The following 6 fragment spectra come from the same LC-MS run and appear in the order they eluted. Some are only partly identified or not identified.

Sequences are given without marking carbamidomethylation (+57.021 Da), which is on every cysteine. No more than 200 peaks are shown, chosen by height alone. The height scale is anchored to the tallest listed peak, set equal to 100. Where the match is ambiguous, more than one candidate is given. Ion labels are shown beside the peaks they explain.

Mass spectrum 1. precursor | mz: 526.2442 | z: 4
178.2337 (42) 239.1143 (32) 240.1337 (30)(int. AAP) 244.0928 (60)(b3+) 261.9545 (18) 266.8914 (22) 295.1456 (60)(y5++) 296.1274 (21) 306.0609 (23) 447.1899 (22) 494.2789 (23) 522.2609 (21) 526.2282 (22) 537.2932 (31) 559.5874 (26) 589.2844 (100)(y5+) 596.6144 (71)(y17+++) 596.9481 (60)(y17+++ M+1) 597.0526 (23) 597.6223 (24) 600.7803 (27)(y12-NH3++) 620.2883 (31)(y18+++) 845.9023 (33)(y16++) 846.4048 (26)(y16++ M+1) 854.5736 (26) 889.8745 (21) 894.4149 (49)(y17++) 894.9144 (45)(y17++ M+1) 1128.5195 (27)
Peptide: AGDAPSEEKKGEGDAAPSEEK (prob. 0.60)
Observed mass: 2100.948 Da

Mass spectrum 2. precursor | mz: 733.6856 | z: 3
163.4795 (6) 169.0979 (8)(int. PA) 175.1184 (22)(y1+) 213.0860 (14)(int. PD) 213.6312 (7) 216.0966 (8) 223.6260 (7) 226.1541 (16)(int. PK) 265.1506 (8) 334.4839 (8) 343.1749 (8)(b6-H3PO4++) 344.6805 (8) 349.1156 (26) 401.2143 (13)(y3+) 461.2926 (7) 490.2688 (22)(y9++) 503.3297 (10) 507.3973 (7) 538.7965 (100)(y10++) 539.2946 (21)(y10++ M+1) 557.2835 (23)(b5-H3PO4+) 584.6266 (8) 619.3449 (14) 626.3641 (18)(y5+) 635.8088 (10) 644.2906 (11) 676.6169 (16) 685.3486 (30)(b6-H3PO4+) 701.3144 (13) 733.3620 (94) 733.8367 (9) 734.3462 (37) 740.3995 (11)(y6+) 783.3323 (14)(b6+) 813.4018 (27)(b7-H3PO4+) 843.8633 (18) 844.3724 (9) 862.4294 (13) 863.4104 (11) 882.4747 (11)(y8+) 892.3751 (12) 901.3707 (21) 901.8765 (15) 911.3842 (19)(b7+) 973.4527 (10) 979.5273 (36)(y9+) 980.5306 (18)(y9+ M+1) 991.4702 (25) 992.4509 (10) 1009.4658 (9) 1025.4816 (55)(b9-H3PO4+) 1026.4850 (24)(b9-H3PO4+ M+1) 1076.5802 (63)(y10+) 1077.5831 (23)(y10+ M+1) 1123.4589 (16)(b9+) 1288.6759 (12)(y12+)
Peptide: RTMS(ph)VQQPDPPAANPKPER (prob. 0.65); alternatively RT(ph)MSVQQPDPPAANPKPER (prob. 0.30)
Observed mass: 2198.035 Da

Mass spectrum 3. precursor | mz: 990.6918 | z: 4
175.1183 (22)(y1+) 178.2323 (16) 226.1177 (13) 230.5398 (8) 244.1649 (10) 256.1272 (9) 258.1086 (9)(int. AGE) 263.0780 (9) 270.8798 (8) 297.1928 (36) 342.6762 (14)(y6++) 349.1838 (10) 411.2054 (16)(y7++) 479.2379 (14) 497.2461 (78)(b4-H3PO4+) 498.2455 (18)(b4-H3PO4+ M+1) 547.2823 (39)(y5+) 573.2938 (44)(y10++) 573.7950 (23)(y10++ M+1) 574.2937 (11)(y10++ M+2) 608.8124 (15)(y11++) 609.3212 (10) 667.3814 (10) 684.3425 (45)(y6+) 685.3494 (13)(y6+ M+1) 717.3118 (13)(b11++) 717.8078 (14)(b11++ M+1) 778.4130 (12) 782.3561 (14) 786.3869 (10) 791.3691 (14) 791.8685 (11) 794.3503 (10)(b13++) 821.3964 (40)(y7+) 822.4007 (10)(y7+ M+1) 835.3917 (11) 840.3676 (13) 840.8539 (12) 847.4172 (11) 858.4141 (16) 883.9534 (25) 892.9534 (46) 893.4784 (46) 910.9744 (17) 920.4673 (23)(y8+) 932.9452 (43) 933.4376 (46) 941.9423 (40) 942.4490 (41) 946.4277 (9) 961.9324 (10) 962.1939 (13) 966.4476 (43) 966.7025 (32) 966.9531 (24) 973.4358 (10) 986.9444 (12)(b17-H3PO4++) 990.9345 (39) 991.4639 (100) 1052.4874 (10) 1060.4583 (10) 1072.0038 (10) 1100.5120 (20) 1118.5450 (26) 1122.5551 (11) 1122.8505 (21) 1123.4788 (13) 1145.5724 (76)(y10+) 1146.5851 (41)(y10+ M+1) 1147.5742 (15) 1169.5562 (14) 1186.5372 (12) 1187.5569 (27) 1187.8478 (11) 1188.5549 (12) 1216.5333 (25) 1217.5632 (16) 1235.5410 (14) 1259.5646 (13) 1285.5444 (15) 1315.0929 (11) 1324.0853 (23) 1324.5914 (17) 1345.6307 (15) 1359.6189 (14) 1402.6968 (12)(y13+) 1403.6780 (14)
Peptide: ERQT(ph)PERPTEEPGPQEEEGETAGEAPQVHHAATER (prob. 0.85)
Monoisotopic mass: 3958.7355 Da | Cleavages seen: 10 of 34 | Observed mass: 3958.738 Da

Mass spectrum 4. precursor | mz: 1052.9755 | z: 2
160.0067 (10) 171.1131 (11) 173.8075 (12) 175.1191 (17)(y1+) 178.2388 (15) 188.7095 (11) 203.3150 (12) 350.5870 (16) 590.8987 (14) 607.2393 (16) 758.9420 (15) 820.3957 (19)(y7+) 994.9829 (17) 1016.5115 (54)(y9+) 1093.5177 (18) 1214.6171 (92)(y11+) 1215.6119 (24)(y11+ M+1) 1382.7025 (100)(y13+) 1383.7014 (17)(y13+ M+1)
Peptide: GQDGS(ph)PTPAPTPVCPSTSLR (prob. 0.65); alternatively GQDGSPT(ph)PAPTPVCPSTSLR (prob. 0.20)
Observed mass: 2103.936 Da

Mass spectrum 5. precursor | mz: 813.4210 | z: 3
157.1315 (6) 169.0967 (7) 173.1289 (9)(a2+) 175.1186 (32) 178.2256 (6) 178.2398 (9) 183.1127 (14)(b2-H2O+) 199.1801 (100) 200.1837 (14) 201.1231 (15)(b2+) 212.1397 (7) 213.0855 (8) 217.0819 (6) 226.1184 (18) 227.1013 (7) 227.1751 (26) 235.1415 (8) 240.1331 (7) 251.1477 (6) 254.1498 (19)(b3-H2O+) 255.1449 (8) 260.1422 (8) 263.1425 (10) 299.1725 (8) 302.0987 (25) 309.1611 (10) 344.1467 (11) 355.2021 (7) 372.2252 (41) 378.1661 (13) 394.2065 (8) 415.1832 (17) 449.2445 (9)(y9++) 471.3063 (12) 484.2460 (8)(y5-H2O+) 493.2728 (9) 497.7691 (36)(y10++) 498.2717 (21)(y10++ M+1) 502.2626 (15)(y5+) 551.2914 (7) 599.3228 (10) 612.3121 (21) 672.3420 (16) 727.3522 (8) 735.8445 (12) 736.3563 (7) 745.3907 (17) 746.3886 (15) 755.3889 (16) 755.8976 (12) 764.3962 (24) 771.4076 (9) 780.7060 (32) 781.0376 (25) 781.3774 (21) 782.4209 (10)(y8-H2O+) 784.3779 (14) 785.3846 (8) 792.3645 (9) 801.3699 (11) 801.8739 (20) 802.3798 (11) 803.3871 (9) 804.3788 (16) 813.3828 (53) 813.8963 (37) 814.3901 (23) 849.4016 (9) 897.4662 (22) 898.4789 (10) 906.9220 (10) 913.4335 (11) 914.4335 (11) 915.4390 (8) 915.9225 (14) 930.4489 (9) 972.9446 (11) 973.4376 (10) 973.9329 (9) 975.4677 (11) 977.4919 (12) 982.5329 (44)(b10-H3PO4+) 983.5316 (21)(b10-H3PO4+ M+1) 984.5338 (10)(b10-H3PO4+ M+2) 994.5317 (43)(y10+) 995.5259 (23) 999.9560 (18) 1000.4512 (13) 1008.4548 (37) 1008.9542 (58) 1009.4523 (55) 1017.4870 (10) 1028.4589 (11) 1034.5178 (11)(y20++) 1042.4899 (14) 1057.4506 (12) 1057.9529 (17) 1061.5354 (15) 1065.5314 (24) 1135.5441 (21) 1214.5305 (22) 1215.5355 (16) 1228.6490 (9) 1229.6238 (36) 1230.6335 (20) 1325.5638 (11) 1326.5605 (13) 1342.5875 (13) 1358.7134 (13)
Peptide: LSAVSSRPTT(ph)PPVAPPQAVSGPNK (prob. 0.40); alternatively LSAVS(ph)SRPTTPPVAPPQAVSGPNK (prob. 0.20); alternatively LSAVSSRPT(ph)TPPVAPPQAVSGPNK (prob. 0.15); alternatively LSAVSS(ph)RPTTPPVAPPQAVSGPNK (prob. 0.10)
Observed mass: 2437.241 Da

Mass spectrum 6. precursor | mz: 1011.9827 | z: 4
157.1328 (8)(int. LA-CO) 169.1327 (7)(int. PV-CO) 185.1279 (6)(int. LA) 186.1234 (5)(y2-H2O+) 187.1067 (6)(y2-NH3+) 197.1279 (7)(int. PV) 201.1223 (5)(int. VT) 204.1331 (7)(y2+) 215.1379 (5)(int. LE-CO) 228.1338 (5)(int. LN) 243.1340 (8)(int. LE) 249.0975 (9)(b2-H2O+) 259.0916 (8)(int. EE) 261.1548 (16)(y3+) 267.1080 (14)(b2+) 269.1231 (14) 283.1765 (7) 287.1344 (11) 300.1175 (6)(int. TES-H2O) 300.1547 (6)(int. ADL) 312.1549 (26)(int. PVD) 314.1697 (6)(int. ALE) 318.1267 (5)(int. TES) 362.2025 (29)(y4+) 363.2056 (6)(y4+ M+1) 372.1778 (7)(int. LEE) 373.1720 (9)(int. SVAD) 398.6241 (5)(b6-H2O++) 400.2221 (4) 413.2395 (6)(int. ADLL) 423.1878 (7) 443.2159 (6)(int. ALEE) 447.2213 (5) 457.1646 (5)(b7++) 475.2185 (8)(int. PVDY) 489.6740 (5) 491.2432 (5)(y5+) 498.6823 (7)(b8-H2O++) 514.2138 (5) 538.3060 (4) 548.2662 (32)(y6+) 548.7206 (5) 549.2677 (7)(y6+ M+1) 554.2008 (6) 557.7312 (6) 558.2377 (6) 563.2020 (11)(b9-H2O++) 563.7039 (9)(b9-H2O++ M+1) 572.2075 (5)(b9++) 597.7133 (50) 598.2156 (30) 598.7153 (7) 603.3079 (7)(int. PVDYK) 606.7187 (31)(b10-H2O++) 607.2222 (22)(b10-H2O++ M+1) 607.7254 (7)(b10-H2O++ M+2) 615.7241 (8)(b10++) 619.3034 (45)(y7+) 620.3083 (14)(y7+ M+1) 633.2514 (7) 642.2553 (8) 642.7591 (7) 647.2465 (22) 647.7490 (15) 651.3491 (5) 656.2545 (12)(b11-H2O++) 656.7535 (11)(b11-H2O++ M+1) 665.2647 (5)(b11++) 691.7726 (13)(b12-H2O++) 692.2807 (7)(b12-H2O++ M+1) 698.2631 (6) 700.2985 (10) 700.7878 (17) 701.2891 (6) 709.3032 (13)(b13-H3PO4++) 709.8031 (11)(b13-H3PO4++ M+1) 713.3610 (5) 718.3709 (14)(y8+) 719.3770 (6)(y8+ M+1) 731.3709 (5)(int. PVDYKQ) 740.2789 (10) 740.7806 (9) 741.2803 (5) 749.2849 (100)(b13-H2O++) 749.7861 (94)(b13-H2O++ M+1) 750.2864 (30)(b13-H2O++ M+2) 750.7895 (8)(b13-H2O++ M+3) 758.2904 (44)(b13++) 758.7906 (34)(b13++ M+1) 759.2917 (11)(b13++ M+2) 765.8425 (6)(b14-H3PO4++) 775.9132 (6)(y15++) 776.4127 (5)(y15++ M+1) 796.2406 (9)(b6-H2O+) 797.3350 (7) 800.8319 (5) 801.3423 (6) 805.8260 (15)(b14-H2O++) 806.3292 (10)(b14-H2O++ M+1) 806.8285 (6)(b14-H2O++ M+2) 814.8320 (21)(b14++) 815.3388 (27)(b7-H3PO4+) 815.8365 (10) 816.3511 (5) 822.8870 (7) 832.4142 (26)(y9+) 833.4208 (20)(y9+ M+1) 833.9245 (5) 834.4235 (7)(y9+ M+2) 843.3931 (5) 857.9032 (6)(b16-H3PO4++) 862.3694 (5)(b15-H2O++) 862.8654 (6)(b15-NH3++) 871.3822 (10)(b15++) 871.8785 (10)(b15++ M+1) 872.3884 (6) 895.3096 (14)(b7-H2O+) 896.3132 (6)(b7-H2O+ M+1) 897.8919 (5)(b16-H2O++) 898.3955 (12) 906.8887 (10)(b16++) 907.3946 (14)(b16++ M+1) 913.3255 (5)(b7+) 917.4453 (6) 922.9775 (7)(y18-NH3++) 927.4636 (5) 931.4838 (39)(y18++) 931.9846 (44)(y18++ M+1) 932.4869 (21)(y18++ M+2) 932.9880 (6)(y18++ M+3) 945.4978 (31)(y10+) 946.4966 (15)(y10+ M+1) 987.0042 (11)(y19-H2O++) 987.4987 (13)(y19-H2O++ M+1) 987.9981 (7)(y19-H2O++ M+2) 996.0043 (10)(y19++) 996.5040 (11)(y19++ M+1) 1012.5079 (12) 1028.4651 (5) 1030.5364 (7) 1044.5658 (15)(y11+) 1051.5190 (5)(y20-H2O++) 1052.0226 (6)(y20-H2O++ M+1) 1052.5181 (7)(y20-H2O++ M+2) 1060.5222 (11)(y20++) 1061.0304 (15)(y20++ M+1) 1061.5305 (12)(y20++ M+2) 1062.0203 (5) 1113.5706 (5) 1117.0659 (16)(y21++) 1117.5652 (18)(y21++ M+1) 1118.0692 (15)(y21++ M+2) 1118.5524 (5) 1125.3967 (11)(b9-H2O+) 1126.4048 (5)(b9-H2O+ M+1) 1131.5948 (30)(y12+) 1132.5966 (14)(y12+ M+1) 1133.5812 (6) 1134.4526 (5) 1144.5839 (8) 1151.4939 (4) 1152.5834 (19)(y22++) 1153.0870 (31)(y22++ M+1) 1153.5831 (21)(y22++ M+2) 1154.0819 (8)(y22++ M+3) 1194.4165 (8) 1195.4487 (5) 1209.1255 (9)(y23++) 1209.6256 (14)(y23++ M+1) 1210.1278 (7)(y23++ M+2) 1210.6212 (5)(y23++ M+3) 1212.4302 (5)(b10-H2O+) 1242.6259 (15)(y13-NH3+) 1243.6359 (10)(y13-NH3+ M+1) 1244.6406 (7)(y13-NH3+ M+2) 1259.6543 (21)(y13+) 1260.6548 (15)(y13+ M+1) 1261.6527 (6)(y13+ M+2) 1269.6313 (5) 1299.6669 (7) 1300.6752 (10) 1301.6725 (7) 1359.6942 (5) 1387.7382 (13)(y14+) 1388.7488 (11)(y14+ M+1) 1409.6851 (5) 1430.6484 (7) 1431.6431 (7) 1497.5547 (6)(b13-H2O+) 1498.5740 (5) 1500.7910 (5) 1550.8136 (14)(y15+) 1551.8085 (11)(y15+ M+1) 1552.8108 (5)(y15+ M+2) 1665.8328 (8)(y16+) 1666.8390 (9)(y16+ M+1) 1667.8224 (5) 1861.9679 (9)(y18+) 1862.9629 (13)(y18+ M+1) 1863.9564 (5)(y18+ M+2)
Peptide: EHS(ph)NEHVTESVADLLALEEPVDYKQSVLNVAGETGGK (prob. 0.98)
Monoisotopic mass: 4043.9001 Da | Cleavages seen: 27 of 36 | Observed mass: 4043.902 Da

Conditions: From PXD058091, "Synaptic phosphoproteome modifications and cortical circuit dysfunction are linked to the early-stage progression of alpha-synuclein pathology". The sample was sourced from Mus musculus. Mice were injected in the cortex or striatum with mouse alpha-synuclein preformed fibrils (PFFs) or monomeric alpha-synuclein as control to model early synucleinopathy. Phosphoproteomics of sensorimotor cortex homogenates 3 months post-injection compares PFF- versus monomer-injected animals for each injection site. Conditions of this sample: strain: C57; material: sensorimotor cortex homogenate; treatment: alpha-synuclein preformed fibrils; time: 3 months post-injection; extract: phosphopeptide enrichment (PolyMAC). Digestion protease: trypsin. These are HCD spectra acquired on Orbitrap Fusion Lumos.